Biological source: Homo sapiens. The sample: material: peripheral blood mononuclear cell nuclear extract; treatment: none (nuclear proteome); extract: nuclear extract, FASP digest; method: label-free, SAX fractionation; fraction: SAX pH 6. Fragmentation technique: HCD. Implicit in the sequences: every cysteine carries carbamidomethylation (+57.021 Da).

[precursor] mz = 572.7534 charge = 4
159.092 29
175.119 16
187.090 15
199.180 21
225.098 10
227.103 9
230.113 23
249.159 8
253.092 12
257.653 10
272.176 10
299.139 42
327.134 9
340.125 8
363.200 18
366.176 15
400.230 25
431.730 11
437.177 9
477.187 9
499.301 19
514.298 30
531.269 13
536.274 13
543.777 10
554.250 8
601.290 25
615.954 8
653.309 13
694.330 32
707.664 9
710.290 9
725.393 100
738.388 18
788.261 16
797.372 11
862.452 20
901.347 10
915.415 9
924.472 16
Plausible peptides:
1) MMNHCNLWDSHHPEVPQR (confidence 99%)
Mods: only the fixed ones | Molecular formula: C96H142N32O28S3 | Source protein: Protein deacetylase HDAC6 (HDAC6, Q9UBN7) | Taxon: Homo sapiens | Neutral mass: 2286.984 Da
Assignments: y1 = 175.119, y3 = 400.230, y4 = 499.301, y6 = 725.393, y6^2+ = 363.200, y7 = 862.452, y7^2+ = 431.730, y9^2+ = 543.777, y10^2+ = 601.290, y11^2+ = 694.330, b6 = 788.261, b7 = 901.347, internal SH = 225.098, internal PE = 227.103, internal DSH = 340.125, internal DSHH = 477.187, immonium W = 159.092